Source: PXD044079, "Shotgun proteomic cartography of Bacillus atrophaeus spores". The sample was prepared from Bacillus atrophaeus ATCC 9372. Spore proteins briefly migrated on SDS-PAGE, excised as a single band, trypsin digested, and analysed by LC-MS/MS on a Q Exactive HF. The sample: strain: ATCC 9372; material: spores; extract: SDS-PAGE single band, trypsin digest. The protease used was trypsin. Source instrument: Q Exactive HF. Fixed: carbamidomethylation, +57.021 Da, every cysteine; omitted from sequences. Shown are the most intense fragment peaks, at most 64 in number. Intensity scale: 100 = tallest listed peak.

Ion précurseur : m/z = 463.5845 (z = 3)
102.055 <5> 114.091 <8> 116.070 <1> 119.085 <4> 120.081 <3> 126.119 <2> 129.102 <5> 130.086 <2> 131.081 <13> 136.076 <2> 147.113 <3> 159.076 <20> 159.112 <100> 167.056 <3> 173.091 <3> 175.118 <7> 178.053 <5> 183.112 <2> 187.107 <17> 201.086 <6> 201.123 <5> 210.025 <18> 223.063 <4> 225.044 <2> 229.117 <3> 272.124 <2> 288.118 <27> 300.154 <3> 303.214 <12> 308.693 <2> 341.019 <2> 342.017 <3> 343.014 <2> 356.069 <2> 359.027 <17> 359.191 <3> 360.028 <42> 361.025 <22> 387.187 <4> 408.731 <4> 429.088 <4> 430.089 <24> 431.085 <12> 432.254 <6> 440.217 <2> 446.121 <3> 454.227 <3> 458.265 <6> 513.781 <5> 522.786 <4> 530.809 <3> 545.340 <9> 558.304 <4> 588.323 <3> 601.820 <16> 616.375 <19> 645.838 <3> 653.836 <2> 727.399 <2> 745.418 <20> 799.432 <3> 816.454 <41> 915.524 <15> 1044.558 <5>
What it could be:
- SVSAEVAEAIEKR [99%]
Modifications: none
Formula: C58H101N17O22
Calculated mass: 1387.7307 Da
Mass error: +0.7 ppm
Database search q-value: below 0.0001
From protein: NH(3)-dependent NAD(+) synthetase (nadE, A0ABN3ZMI8)
Protein positions: 240-252
Organism: Bacillus atrophaeus
Observed mass: 1387.732 Da
Peaks accounted for: 175.118 y1 +R, 303.214 y2 +K, 432.254 y3 +E, 545.340 y4 +I, 616.375 y5 +A, 308.693 y5^2, 745.418 y6 +E, 816.454 y7 +A, 408.731 y7^2, 915.524 y8 +V, 458.265 y8^2, 1044.558 y9 +E, 522.786 y9^2, 558.304 y10^2 +A, 601.820 y11^2 +S, 187.107 b2 +SV, 799.432 y7-NH3, 513.781 y9-H2O^2, 159.112 a2, 131.081 internal SA-CO, 159.076 internal SA, 173.091 internal AE-CO, 201.086 internal AE, 201.123 internal EV-CO, 229.117 internal EV, 272.124 internal AEA, 288.118 internal SAE, 300.154 internal AEV, 387.187 internal VSAE, 102.055 immonium E